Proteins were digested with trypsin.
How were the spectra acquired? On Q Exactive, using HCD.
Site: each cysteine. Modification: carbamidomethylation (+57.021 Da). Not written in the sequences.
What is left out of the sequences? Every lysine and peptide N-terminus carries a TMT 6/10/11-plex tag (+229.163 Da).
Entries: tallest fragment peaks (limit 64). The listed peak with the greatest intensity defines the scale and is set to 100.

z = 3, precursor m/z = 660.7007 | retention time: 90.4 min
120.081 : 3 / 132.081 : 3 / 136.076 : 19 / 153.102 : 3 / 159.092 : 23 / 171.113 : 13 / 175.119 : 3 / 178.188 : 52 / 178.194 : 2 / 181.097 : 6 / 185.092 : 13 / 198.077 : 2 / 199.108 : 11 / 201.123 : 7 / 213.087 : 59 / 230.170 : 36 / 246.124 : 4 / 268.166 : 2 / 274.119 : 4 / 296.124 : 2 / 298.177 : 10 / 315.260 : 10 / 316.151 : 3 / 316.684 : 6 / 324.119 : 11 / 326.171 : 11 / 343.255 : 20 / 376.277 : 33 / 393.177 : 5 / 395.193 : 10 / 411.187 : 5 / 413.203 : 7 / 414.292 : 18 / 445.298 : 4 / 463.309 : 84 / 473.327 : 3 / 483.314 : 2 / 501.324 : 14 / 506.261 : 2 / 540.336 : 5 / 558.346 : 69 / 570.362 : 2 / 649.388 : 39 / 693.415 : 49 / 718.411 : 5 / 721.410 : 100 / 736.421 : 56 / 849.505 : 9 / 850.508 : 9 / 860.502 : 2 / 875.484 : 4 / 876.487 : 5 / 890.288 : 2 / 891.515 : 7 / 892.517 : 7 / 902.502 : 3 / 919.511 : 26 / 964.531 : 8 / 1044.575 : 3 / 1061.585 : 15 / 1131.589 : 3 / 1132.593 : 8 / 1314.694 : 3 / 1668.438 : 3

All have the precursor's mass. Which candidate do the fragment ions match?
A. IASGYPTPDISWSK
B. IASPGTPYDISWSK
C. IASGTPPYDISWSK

It's A: IASGYPTPDISWSK. Matched ions (b and y): 14 for A, 10 for B and 11 for C.

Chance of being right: 0.99
Assignments: 376.277 = y1, 463.309 = y2, 649.388 = y3, 736.421 = y4, 849.505 = y5, 964.531 = y6, 1061.585 = y7, 343.255 = b1, 414.292 = b2, 501.324 = b3, 558.346 = b4, 721.410 = b5, 919.511 = b7, 1131.589 = b9, 445.298 = y2-H2O, 316.684 = y3-NH3++, 718.411 = y4-H2O, 483.314 = b3-H2O, 540.336 = b4-H2O, 315.260 = a1, 473.327 = a3, 693.415 = a5, 891.515 = a7, 171.113 = PT-CO internal, 181.097 = PT-H2O internal, 185.092 = PD-CO internal, 199.108 = PT internal, 201.123 = IS internal, 213.087 = PD internal, 246.124 = SW-CO internal, 274.119 = SW internal, 316.151 = DIS internal, 326.171 = PDI internal, 411.187 = PTPD internal, 413.203 = PDIS internal, 136.076 = Y immonium, 159.092 = W immonium, 230.170 = cleaved tag, 850.508 = y5 iso1, 892.517 = a7 iso1